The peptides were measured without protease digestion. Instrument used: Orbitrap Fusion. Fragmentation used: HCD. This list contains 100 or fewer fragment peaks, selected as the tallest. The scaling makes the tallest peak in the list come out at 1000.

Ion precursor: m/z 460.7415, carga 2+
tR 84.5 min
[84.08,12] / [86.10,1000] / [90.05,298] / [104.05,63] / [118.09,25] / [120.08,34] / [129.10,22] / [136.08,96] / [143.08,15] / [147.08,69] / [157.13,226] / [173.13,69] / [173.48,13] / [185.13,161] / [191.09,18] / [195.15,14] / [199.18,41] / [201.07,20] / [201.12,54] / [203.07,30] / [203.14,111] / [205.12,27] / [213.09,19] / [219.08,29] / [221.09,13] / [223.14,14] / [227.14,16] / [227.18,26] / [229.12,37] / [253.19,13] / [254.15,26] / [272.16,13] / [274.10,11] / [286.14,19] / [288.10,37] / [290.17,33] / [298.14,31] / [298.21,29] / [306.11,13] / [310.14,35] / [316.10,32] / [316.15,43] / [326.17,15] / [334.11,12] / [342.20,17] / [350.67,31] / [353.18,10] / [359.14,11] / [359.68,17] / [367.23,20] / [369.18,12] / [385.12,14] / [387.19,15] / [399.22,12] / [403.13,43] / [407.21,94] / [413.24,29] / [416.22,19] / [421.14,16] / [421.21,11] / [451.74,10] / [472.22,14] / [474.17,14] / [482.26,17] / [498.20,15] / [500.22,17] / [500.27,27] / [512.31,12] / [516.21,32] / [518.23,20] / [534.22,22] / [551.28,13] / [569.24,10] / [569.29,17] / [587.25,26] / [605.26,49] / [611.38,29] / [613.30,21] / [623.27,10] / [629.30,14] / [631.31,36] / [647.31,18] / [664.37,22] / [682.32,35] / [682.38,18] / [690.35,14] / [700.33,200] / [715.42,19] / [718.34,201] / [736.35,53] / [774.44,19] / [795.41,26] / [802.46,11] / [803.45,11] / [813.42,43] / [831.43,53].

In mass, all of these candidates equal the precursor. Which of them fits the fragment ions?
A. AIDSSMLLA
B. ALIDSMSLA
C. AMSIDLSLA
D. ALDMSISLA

Select B (ALIDSMSLA). For the b and y ions, the match counts are 8 for A, 13 for B, 7 for C and 9 for D.

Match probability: 0.99
Ions assigned: 86.10 immonium L/I, 90.05 y1, 104.05 immonium M, 157.13 a2, 173.13 internal SL-CO, 185.13 b2, 191.09 internal SM-CO, 199.18 internal LI-CO, 201.07 internal SM-H2O, 201.12 internal SL, 203.07 internal DS, 203.14 y2, 219.08 internal SM, 227.18 internal LI, 229.12 internal ID, 272.16 y3-H2O, 288.10 internal SMS-H2O, 290.17 y3, 298.14 internal IDS-H2O, 298.21 b3, 306.11 internal SMS, 316.10 internal DSM-H2O, 316.15 internal IDS, 334.11 internal DSM, 342.20 internal LID, 413.24 b4, 421.14 internal DSMS, 421.21 y4, 451.74 parent-H2O++, 482.26 b5-H2O, 500.27 b5, 605.26 y6-H2O, 613.30 b6-H2O, 623.27 y6, 631.31 b6, 690.35 a7, 700.33 b7-H2O, 718.34 b7, 736.35 y7, 813.42 b8-H2O, 831.43 b8